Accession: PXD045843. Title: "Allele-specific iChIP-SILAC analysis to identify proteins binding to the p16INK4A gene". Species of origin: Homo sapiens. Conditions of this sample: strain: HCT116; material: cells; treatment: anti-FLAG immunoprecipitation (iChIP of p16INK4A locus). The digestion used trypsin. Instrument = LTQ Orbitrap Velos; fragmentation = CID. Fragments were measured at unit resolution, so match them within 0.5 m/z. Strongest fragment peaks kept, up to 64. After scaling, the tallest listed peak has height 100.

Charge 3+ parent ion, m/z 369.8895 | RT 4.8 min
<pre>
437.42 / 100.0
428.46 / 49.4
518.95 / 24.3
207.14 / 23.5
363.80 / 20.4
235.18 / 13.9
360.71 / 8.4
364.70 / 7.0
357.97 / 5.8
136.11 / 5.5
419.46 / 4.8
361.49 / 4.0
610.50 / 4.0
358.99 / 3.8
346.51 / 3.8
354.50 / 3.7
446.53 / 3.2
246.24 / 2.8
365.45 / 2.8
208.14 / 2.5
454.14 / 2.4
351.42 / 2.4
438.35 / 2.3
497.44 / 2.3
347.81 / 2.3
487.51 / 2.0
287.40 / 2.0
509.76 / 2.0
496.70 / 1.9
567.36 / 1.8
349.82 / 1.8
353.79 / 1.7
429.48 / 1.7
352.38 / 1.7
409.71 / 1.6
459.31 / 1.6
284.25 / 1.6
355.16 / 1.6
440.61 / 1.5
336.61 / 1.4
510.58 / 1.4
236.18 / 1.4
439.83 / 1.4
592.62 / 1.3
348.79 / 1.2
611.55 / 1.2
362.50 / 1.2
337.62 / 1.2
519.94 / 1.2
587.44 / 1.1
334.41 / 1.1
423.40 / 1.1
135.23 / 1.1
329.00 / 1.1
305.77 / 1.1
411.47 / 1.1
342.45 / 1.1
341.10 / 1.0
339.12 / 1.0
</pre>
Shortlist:
1. AYEK[+6.0201]PPEK[+6.0201]K[+6.0201] (fairly confident)
Theoretical neutral mass: 1106.6470 Da
Error: -0.3 ppm
Backbone bonds with an ion: 4 of 8
Protein: Interleukin enhancer-binding factor 2 (ILF2, Q12905)
Species: Homo sapiens
Peak annotations:
- 287.40: y2+ +K[+6.0201]K[+6.0201]
- 610.50: y5+ +PPE
- 437.42: y7++ +EK[+6.0201]
- 518.95: y8++ +Y
- 235.18: b2+ +AY
- 428.46: y7-H2O++
- 207.14: a2+
- 611.55: y5+ isotope